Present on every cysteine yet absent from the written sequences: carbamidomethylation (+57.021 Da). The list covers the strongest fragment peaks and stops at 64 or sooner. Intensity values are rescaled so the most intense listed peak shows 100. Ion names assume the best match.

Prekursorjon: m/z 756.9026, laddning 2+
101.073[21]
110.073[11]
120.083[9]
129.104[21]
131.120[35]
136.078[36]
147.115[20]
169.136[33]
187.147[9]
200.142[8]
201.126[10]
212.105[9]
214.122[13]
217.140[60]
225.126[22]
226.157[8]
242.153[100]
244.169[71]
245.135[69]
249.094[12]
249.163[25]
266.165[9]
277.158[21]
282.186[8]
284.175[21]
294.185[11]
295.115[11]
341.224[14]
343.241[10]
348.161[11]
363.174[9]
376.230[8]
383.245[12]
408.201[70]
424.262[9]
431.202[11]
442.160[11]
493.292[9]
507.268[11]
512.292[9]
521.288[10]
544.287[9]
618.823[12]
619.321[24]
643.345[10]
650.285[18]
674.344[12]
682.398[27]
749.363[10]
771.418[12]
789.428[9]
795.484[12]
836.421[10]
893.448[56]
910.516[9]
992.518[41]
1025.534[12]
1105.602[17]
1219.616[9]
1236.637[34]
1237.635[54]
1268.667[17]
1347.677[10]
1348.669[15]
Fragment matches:
y1 +K	147.115
y2 +P	244.169
y3 +V	343.241
y7	836.421
y8 +G	893.448
y9 +V	992.518
y10 +L	1105.602
y11 +Y	1268.667
b2 +IM	245.135
b3 +Y	408.201
b4 +L	521.288
y1-H2O	129.104
y2-H2O	226.157
b12-H2O	1348.669
a2	217.140
a4	493.292
int(YLV)	376.230
int(MYLV)	507.268
imm Y	136.078
Rank 1: IMYLVGSNEYVPK [0.99]
PTMs: none; Calculated monoisotopic mass: 1511.7694 Da; Matched intensity: 42%; Bonds covered: 8 of 12; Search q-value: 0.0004
Another precursor seems to contribute: LQVTVM(ox)TIQPNDDIGLEVHK (3+, m/z 756.07): b2 242.153, y2 284.175, b3 341.224, y3 383.245, y4 512.292, y6 682.398, b7 789.428, y7 795.484, y8 910.516, y9 1025.534, y11 1236.637

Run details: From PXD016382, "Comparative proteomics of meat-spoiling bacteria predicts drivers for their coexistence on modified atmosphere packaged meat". Sample conditions: material: bacterial cells; medium: meat simulation medium; time: exponential growth phase. Digested with trypsin. Instrument = Q Exactive HF-X; fragmentation = HCD.